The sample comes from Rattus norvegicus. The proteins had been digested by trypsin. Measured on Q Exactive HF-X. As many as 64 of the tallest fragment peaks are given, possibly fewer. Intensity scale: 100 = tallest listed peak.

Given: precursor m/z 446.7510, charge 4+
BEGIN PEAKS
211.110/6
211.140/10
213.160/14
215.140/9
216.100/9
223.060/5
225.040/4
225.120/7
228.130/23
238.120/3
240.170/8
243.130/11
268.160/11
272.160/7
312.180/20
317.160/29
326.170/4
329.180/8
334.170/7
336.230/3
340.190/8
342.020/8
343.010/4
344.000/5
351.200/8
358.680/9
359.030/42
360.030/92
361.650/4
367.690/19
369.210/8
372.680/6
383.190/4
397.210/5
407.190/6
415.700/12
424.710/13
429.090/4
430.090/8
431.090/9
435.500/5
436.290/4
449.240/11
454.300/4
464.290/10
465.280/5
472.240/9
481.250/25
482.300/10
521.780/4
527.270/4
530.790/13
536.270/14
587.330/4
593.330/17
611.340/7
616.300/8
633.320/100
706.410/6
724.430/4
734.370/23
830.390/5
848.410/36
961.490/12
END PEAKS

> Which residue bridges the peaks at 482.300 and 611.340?
With a residue mass of 129.043, glutamate (E) matches the gap of 129.040.

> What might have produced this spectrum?
TLGPLELVLNTPSHHR (prob. 99%)

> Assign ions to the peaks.
213.160 is int. LV | 215.140 is b2 | 216.100 is int. NT | 225.120 is y3++ | 272.160 is b3 | 312.180 is y2 | 317.160 is y5++ | 329.180 is int. LNT | 340.190 is int. PLE | 351.200 is b4-H2O | 358.680 is y6-H2O++ | 367.690 is y6++ | 369.210 is b4 | 397.210 is int. GPLE | 415.700 is y7-H2O++ | 424.710 is y7++ | 449.240 is y3 | 454.300 is a5 | 464.290 is b5-H2O | 472.240 is y8-H2O++ | 481.250 is y8++ | 482.300 is b5 | 521.780 is y9-H2O++ | 530.790 is y9++ | 536.270 is y4 | 587.330 is y10++ | 593.330 is b6-H2O | 611.340 is b6 | 616.300 is y5-NH3 | 633.320 is y5 | 706.410 is b7-H2O | 724.430 is b7 | 734.370 is y6 | 830.390 is y7-H2O | 848.410 is y7 | 961.490 is y8